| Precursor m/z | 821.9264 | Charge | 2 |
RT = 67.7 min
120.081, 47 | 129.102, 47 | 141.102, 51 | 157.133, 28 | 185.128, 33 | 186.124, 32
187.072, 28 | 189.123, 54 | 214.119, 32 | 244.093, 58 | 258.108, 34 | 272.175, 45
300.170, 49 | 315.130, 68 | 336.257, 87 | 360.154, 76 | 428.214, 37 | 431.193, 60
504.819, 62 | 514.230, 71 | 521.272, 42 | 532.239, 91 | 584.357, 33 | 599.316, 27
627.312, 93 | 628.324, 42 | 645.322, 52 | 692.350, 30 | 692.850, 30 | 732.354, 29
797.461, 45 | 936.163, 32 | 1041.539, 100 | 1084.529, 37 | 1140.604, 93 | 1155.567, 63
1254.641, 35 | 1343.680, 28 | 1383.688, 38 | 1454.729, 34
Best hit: LWGKVNVDEVGGEALG 99%
Modifications: none | Error: +1.2 ppm | Share of listed intensity explained: 46% | Cleavages seen: 9 of 15 | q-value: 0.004 | Observed mass: 1641.838 Da
Peaks accounted for:
120.081, 47 <none> | 129.102, 47 <none> | 141.102, 51 <none> | 157.133, 28 <none> | 185.128, 33 <none> | 186.124, 32 <none>
187.072, 28 <none> | 189.123, 54 <y2> | 214.119, 32 <int VGG> | 244.093, 58 <int GGE> | 258.108, 34 <int GEA> | 272.175, 45 <a2>
300.170, 49 <b2> | 315.130, 68 <int GGEA> | 336.257, 87 <none> | 360.154, 76 <none> | 428.214, 37 <y5-H2O> | 431.193, 60 <none>
504.819, 62 <none> | 514.230, 71 <none> | 521.272, 42 <b9²⁺> | 532.239, 91 <none> | 584.357, 33 <b5> | 599.316, 27 <b11²⁺>
627.312, 93 <none> | 628.324, 42 <none> | 645.322, 52 <none> | 692.350, 30 <b13²⁺> | 692.850, 30 <b13²⁺ 13C> | 732.354, 29 <none>
797.461, 45 <b7> | 936.163, 32 <none> | 1041.539, 100 <b9> | 1084.529, 37 <none> | 1140.604, 93 <b10> | 1155.567, 63 <none>
1254.641, 35 <b12> | 1343.680, 28 <y14> | 1383.688, 38 <b13> | 1454.729, 34 <b14>

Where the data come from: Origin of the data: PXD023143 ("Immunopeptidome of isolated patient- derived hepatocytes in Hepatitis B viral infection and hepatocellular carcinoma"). The sample was sourced from Homo sapiens. Conditions of this sample: extract: HLA-I bound peptides (immunoprecipitation). Take into account that no protease digestion was applied to these peptides. Acquisition details: instrument Orbitrap Fusion Lumos, fragmentation HCD.